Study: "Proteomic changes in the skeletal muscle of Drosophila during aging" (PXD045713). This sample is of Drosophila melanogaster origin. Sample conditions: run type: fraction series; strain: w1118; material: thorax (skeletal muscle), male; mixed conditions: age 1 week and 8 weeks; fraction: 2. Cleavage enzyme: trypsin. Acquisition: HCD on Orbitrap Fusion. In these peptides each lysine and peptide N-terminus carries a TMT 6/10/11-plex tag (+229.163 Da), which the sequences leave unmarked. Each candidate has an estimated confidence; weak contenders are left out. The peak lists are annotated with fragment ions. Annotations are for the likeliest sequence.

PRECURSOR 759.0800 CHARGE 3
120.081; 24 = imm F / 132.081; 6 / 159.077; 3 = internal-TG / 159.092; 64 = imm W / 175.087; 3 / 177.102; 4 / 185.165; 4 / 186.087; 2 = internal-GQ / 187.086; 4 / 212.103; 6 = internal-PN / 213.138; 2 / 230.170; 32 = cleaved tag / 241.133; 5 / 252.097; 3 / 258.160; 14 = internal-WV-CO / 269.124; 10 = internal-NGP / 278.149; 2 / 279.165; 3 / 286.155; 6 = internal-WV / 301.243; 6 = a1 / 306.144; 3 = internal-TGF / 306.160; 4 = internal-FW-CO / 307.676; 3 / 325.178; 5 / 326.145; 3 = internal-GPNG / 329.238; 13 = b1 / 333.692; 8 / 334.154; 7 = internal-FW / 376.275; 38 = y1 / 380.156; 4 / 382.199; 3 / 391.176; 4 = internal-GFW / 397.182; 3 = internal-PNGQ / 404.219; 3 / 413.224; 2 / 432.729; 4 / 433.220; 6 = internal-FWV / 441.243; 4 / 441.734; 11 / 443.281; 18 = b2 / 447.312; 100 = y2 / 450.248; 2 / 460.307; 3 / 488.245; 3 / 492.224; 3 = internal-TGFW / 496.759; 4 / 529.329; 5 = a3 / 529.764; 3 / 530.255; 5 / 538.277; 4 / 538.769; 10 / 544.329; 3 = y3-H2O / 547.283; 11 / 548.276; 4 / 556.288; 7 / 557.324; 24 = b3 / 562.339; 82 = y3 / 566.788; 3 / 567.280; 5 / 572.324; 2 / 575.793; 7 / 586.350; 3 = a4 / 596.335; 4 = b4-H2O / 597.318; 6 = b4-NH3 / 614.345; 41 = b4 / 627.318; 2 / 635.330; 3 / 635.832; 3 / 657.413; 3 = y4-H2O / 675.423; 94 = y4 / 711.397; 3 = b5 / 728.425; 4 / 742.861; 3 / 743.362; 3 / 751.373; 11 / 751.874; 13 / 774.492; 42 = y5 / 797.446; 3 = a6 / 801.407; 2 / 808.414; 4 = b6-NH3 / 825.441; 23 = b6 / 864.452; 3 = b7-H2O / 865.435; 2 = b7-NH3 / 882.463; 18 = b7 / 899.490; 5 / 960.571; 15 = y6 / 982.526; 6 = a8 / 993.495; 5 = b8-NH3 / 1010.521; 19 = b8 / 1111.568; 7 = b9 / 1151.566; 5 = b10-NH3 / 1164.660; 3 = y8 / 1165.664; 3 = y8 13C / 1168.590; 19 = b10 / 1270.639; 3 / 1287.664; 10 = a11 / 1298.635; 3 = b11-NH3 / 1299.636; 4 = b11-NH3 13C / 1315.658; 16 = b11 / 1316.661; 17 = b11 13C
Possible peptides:
#1 VNNGPNGQTGFWVIDAK, confident, 99%
Formula: C97[13C]8H161N25[15N]2O29
Calculated mass: 2274.2163 Da
Precursor mass error: +0.8 ppm
Bonds covered: 16 of 16
Protein match: Sterol carrier protein 2 (ScpX, Q9VJ43)
Protein's organism: Drosophila melanogaster
Measured neutral mass: 2274.218 Da
Stretches of unproven order: none